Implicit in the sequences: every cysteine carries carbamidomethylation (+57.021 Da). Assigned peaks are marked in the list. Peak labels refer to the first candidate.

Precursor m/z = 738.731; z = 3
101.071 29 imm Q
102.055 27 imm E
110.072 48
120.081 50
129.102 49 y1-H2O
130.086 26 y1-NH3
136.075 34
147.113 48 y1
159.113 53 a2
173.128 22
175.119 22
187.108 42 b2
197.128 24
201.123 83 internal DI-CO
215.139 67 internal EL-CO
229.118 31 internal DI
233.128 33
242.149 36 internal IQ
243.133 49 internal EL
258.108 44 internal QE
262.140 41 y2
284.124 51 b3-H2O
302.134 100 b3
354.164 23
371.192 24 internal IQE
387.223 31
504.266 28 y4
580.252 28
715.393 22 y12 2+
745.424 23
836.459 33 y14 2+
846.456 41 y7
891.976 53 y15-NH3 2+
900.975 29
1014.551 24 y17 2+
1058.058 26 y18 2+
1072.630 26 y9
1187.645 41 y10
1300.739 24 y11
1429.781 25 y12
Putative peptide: VSDIQELELDLIDKVEIDK
Estimated probability: 99%
Alternative assignments: nothing close
Modifications: none | Calculated mass: 2213.1679 Da | Protein match: Nuclear pore membrane glycoprotein 210-like (NUP210L, Q5VU65) | Precursor neutral mass: 2213.171 Da | Order not shown by the fragments: I4-Q5, E6-L7, D13-V15, E16-I17

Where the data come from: The sample was sourced from Homo sapiens. Conditions of this sample: material: ejaculated spermatozoa. Cleavage enzyme: trypsin. Spectra were acquired by HCD fragmentation.